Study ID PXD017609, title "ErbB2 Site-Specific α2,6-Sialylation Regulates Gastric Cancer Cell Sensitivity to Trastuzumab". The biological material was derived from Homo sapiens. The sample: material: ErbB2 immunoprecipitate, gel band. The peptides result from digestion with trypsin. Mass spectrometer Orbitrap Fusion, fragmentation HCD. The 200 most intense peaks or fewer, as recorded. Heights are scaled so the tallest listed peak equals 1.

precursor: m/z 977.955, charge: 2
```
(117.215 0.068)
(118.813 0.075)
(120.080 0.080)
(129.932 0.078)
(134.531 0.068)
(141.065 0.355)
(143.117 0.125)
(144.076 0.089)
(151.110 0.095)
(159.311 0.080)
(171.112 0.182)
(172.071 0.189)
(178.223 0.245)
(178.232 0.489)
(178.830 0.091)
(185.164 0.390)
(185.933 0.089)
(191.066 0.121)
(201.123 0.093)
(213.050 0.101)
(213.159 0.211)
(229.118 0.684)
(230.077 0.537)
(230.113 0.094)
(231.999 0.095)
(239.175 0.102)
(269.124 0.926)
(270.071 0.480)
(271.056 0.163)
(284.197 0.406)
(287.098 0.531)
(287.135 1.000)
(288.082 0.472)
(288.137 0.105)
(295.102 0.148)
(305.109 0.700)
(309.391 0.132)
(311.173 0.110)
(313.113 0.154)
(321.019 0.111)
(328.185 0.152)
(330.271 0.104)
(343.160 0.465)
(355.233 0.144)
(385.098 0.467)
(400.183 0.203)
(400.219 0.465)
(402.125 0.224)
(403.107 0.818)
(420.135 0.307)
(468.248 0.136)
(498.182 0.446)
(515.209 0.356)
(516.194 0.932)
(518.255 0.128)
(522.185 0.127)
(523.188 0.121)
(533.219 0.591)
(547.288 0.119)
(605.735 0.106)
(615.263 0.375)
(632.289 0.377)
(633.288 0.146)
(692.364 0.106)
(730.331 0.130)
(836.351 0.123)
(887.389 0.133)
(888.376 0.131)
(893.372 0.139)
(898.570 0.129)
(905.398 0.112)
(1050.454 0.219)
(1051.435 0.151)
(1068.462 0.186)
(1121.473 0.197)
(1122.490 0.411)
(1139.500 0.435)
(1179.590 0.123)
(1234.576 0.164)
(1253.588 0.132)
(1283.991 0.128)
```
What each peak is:
mz,ion
191.066,y2
305.109,y3
420.135,y4
533.219,y5
632.289,y6
287.135,b3
400.219,b4
547.288,b5
905.398,b8
1068.462,b9
1139.500,b10
287.098,y3-18
288.082,y3-17
402.125,y4-18
403.107,y4-17
515.209,y5-18
516.194,y5-17
615.263,y6-17
141.065,b2-18
269.124,b3-18
887.389,b8-18
888.376,b8-17
1050.454,b9-18
1051.435,b9-17
1234.576,b11-18
143.117,int(AV-28)
144.076,int(NG-28)
171.112,int(AV)
172.071,int(NG)
185.164,int(VL-28)
201.123,int(LD-28)
213.159,int(VL)
229.118,int(LD)
230.077,int(DN)
230.113,int(TQ)
284.197,int(LAV)
328.185,int(VLD)
343.160,int(LDN)
355.233,int(ALAV)
400.183,int(LDNG)
522.185,int(EDNY)
120.080,imm F
288.137,b3 isotope
633.288,y6 isotope
Peptide candidates: {"GTQLFEDNYALAVLDNGD": "firm, 99%"}
Intensity explained: 71% | Bond coverage: 11 of 17 | Protein: Receptor tyrosine-protein kinase erbB-2 (ERBB2, P04626) | Neutral mass: 1953.895 Da | Order not fixed by the main ion series: G1-Q3, E6-N8, L11-A12, G17-D18